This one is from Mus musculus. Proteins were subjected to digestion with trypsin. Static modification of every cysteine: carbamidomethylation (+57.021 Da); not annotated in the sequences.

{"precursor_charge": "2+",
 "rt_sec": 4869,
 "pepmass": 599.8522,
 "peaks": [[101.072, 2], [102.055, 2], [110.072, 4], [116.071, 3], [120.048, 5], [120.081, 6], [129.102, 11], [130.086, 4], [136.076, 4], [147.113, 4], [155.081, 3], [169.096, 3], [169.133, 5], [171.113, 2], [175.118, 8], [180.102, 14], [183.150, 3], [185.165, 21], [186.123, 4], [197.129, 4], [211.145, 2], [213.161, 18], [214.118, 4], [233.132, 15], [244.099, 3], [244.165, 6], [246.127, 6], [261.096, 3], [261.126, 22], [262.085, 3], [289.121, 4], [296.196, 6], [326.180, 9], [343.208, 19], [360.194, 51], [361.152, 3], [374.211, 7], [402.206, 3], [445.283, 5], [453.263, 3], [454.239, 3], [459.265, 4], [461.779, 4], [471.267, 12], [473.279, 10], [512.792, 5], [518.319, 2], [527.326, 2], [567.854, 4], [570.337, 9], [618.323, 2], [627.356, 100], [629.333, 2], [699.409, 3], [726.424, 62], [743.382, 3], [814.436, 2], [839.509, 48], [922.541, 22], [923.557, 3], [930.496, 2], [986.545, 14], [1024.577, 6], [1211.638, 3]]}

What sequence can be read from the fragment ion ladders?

At charge 2+, a precursor m/z of 599.8522 gives a neutral mass of 1197.690 Da.

y series, read from the C-terminus, beginning at water plus a proton (19.018):
y1 175.118: +156.100 = R
y3 343.208: +168.090 = a gap consistent with A + P
y4 471.267: +128.059 = Q
y5 570.337: +99.070 = V
y6 627.356: +57.019 = G
y7 726.424: +99.068 = V
y8 839.509: +113.085 = L/I
y9 986.545: +147.036 = M(+15.99)
Delta mass, final y ion to intact peptide (MH+): 212.15 = a gap consistent with L/I + V

The b-ion series, read from the N-terminus, with a start of 1.007 (one proton):
b2 213.161: +212.154 = a gap consistent with L/I + V
b3 360.194: +147.033 = M(+15.99)
b4 473.279: +113.085 = L/I
b(n) 1024.577: +551.298 = unidentified residues
Difference between MH+ less water and the last b ion: 156.11 = R

Result: <212.154>M(+15.99)LVGVQ<168.090>R, incomplete where a mass is shown. Any L could be I.

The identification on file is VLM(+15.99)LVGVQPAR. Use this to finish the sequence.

VL accounts for the 212.154 gap (calc. 212.152).
PA accounts for the 168.090 gap (calc. 168.090).
The whole peptide comes to 1197.690 Da, against 1197.690 measured.

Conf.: firm
Fragment assignments: 101.072 (immonium Q) | 169.096 (internal-PA) | 175.118 (y1) | 185.165 (a2) | 213.161 (b2) | 233.132 (internal-LM(+15.99)-CO) | 261.126 (internal-LM(+15.99)) | 296.196 (b3-CH4SO) | 326.180 (y3-NH3) | 343.208 (y3) | 360.194 (b3) | 374.211 (internal-LM(+15.99)L) | 445.283 (a4) | 454.239 (y4-NH3) | 471.267 (y4) | 473.279 (b4) | 567.854 (p-CH4SO++) | 570.337 (y5) | 627.356 (y6) | 726.424 (y7) | 839.509 (y8) | 922.541 (y9-CH4SO) | 986.545 (y9) | 1024.577 (b10)